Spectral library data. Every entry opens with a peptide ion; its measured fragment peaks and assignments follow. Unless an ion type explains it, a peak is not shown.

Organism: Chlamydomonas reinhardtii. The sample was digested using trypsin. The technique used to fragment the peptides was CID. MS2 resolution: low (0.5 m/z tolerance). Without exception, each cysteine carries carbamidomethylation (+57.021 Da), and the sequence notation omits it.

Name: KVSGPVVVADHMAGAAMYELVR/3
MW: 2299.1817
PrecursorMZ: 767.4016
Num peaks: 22
441.29 46 y7^2 or a5
505.43 29 y9^2
536.36 21 b11-18^2
545.40 25 b11^2 or y15^3
610.89 29 b12^2
646.68 42 b13^2
675.12 49 y12^2 or b14^2
810.54 25 y6
811.72 45 b17^2
817.67 24 y15^2
881.49 36 y7
882.59 23 y7 isotope
952.65 57 b10 or y8
964.94 26 y18^2
993.73 22 y19^2
1009.54 86 y9
1010.49 34 y9 isotope
1037.02 79 y20^2
1080.61 74 y10
1081.56 40 y10 isotope
1086.83 100 y21^2
1211.57 26 y11
Assignment confidence: 0.99

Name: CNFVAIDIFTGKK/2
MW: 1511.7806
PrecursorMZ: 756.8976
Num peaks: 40
275.30 12 y2 or b2
332.49 2 y3
394.39 4 a3
404.35 3 b3-18
405.35 7 b3-17
422.41 44 b3
423.39 5 b3 isotope
433.52 5 y4
493.42 8 a4
503.43 2 b4-18
504.39 7 b4-17
521.44 10 b4
522.38 2 b4 isotope
546.52 2 y10^2
564.42 2 a5
575.43 11 b5-17
576.46 2 b5-17 isotope
580.54 11 y5
581.59 2 y5 isotope
592.49 7 b5
688.50 7 b6-17
693.64 28 y6
694.70 8 y6 isotope
705.50 5 b6
706.61 2 b6 isotope
790.56 2 y7-18
803.49 3 b7-17
808.58 38 y7
809.56 13 y7 isotope
820.50 7 b7
821.56 3 b7 isotope
921.64 39 y8
922.64 15 y8 isotope
933.59 3 b8
974.69 4 y9-18
992.63 100 y9
993.57 42 y9 isotope
1091.69 41 y10
1092.63 21 y10 isotope
1238.78 20 b11 or y11
Assignment confidence: 0.99